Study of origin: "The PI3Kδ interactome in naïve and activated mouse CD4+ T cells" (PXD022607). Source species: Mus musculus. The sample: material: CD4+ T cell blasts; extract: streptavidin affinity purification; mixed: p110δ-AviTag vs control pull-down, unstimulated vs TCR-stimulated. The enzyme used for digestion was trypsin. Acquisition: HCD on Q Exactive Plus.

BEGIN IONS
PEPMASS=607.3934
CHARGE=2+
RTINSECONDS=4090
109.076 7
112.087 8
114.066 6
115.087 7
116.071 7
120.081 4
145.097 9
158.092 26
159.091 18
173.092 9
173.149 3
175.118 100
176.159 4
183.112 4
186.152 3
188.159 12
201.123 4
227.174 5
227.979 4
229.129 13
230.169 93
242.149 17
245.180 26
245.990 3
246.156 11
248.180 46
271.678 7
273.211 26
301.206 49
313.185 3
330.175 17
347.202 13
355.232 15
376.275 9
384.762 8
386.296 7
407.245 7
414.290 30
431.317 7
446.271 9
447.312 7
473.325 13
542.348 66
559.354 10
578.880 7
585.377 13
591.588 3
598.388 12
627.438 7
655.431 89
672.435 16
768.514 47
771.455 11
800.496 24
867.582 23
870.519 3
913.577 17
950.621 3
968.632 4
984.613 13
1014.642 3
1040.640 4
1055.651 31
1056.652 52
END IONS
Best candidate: [TMT6plex]-ALQLIVTAR 99%
Modifications: a TMT 6/10/11-plex tag on the N-terminus
Chemical formula: C52[13C]4H101N14[15N]O14
Theoretical neutral mass: 1212.7757 Da
Mass error: -2.8 ppm
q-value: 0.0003
Measured neutral mass: 1212.772 Da
Marked peaks:
- 112.087: R-17 immonium
- 145.097: TA-28 internal
- 158.092: y1-17
- 173.092: TA internal
- 175.118: y1
- 183.112: VT-18 internal
- 201.123: VT internal
- 227.174: LI internal
- 229.129: y2-17
- 230.169: tag ion
- 242.149: LQ internal
- 246.156: y2
- 273.211: a1
- 301.206: b1
- 330.175: y3-17
- 347.202: y3
- 355.232: LQL internal
- 386.296: a2
- 414.290: b2
- 446.271: y4
- 542.348: b3
- 559.354: y5
- 598.388: precursor-18^2
- 627.438: a4
- 655.431: b4
- 672.435: y6
- 768.514: b5
- 800.496: y7
- 867.582: b6
- 913.577: y8
- 950.621: b7-18
- 968.632: b7